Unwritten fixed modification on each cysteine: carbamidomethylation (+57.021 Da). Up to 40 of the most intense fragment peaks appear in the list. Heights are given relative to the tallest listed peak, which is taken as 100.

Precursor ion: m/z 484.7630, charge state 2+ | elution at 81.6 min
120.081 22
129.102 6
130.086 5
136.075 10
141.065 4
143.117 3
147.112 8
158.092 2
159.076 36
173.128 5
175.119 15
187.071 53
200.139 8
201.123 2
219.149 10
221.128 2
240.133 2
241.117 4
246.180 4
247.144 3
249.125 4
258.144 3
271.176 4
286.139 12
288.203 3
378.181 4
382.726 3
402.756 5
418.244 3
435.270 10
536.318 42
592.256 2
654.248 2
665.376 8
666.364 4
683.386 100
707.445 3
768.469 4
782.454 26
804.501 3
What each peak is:
- F immonium, 120.08
- y1-NH3, 158.09
- a2, 159.08
- y1, 175.12
- b2, 187.07
- int VF-CO, 219.15
- int FT-CO, 221.13
- int VF, 247.14
- int FT, 249.13
- a3, 258.14
- y2-NH3, 271.18
- b3, 286.14
- y2, 288.20
- y6-H2O(2+), 382.73
- y3-NH3, 418.24
- y3, 435.27
- y4, 536.32
- y5-H2O, 665.38
- y5-NH3, 666.36
- y5, 683.39
- y6, 782.45
Rank 1: DAVFTFIR
Est. probability: 99%
Elemental formula: C46H69N11O12
Monoisotopic mass: 967.5127 Da
Matched intensity: 81%
Observed mass: 967.511 Da
Order not shown by the fragments: D1-A2

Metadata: Material from Marchantia polymorpha was analysed. Sample conditions: run type: fraction series; material: thallus with rhizoids; pooled conditions: Tak-1, Tak-2, Mpfer-1, Mpmri-1; extract: strong cation exchange fractionation; fraction: SCX fraction 7. Digestion of the proteins employed trypsin. How were the spectra acquired? On Q Exactive Plus, using HCD.